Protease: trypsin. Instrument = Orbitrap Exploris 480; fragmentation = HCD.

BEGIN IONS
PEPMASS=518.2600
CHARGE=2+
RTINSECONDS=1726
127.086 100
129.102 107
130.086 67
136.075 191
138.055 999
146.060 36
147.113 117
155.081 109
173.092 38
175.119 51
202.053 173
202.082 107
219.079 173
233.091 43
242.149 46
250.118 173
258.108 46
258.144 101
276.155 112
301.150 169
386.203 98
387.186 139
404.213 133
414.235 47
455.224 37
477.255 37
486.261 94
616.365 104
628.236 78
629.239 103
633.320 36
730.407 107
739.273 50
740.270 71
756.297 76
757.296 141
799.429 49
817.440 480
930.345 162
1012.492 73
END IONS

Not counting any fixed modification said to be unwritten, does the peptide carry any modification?
Yes, it carries oxidation on M2.

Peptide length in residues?
It contains 9 residues.

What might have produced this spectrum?
AM[+15.9949]SNVLQEK (99%)

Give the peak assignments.
y7 817.440, b2 219.079, int(SNV) 301.150, y3-NH3 387.186, y3 404.213, y1 147.113, y2 276.155, b2-CH4SO 155.081, y1-H2O 129.102, y6 730.407, y5 616.365, y2-H2O 258.144, y3-H2O 386.203, precursor-CH4SO²⁺ 486.261, y1-NH3 130.086, y7-H2O 799.429, int(SNVL) 414.235, b5-CH4SO 455.224